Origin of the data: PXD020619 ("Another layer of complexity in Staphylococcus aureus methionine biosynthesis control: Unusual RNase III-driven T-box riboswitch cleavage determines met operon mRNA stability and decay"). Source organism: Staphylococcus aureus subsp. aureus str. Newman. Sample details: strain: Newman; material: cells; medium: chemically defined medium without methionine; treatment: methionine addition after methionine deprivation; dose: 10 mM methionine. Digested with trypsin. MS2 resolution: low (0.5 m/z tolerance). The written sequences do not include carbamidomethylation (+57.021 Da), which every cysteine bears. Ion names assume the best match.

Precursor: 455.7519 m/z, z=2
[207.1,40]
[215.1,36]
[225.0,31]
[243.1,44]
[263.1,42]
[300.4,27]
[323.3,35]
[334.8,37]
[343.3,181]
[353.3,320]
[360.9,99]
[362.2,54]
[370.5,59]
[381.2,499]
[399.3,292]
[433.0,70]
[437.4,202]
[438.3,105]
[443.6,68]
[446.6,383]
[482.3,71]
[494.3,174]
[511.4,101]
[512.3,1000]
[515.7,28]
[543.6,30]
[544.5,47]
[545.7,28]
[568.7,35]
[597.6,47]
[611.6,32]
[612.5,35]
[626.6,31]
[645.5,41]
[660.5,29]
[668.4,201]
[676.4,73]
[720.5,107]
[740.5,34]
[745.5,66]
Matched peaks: {"215.1": "a2", "243.1": "b2", "263.1": "y2", "334.8": "y6^2", "381.2": "y3-H2O or b4-H2O", "399.3": "y3 or b4", "446.6": "parent-H2O^2", "494.3": "b5-H2O or y4-H2O", "512.3": "y4", "668.4": "y6", "745.5": "b7-H2O"}
Possible peptides:
- ELGVLK(+8.01)DE - fairly confident
Modified residues: a heavy SILAC label on K6; Formula: C33[13C]6H67N7[15N]2O15; Calculated monoisotopic mass: 909.4899 Da; Neutral mass: 909.489 Da